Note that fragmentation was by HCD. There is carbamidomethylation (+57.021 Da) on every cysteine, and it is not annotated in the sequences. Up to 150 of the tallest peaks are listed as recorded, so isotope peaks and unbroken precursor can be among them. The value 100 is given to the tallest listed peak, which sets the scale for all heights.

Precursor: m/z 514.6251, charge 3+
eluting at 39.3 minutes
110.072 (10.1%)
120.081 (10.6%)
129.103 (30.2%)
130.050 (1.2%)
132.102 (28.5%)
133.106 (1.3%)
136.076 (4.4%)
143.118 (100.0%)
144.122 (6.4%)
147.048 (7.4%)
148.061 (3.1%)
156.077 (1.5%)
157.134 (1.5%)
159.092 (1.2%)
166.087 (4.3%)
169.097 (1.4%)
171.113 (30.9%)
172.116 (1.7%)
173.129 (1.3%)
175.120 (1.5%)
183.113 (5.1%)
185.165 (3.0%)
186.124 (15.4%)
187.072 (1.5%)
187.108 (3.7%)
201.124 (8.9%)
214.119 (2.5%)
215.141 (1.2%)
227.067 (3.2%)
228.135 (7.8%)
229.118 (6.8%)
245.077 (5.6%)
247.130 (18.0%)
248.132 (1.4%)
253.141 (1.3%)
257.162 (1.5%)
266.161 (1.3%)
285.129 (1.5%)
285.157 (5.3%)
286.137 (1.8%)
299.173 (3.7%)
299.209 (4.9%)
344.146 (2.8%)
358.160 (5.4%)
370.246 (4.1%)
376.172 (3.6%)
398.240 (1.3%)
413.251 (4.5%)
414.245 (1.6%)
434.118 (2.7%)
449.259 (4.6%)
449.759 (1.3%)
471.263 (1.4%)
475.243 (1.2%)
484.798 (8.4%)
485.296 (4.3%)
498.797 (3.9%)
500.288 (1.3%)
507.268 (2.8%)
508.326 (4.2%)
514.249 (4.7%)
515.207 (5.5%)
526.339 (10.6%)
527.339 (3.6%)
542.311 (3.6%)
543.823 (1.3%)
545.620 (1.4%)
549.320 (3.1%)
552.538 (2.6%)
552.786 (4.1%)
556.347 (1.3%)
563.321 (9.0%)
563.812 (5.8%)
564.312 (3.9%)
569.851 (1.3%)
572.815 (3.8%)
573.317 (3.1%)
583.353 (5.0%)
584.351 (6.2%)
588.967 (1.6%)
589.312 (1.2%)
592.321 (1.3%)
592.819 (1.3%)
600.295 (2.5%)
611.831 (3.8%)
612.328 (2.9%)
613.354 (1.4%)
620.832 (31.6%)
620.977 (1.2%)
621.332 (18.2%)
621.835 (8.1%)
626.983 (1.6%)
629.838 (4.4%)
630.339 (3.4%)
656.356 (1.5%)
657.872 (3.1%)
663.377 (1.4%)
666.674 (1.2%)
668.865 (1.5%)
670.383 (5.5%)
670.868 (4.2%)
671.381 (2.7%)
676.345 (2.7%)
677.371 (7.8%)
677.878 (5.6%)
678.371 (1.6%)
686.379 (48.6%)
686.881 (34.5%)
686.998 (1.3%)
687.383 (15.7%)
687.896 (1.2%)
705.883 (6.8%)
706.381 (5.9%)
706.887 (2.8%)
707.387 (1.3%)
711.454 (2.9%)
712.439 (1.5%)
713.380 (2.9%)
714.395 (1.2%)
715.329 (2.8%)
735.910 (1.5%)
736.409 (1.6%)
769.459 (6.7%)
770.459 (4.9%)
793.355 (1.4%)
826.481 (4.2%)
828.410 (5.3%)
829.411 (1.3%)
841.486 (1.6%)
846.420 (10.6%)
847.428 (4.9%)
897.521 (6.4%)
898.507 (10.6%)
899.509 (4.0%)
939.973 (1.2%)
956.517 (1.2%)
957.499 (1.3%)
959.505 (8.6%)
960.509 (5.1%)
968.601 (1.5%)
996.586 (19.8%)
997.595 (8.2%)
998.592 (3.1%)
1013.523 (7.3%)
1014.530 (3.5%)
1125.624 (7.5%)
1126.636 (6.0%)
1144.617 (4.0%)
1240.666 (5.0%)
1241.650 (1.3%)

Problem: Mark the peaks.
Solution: [(132.10, "y1 +L"), (247.13, "y2 +D"), (376.17, "y3 +E"), (475.24, "y4 +V"), (846.42, "y8"), (959.51, "y9 +L"), (1144.62, "y11 +GK"), (572.82, "y11++"), (657.87, "y13++ +GL"), (686.38, "y14++ +G"), (735.91, "y15++ +V"), (171.11, "b2 +AV"), (228.14, "b3 +G"), (285.16, "b4 +G"), (398.24, "b5 +L"), (583.35, "b7 +GK"), (996.59, "b11"), (498.80, "b11++"), (705.88, "b15++"), (229.12, "y2-H2O"), (358.16, "y3-H2O"), (828.41, "y8-H2O"), (563.81, "y11-H2O++"), (677.37, "y14-H2O++"), (143.12, "a2"), (257.16, "a4"), (370.25, "a5"), (186.12, "int. GK"), (187.07, "int. DA"), (214.12, "int. VGG"), (227.07, "int. ED-H2O"), (245.08, "int. ED"), (299.21, "int. LGK"), (344.15, "int. VED"), (133.11, "y1 M+1"), (144.12, "a2 M+1"), (172.12, "b2 M+1"), (248.13, "y2 M+1"), (564.31, "y11-H2O++ M+1"), (573.32, "y11++ M+1"), (677.88, "y14-H2O++ M+1"), (686.88, "y14++ M+1"), (687.38, "y14++ M+2"), (706.38, "b15++ M+1"), (706.89, "b15++ M+2"), (707.39, "b15++ M+3"), (736.41, "y15++ M+1"), (829.41, "y8-H2O M+1"), (847.43, "y8 M+1"), (960.51, "y9 M+1"), (997.60, "b11 M+1"), (998.59, "b11 M+2")]

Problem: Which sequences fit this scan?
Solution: AVGGLGKLGKDAVEDL
Est. probability: 99%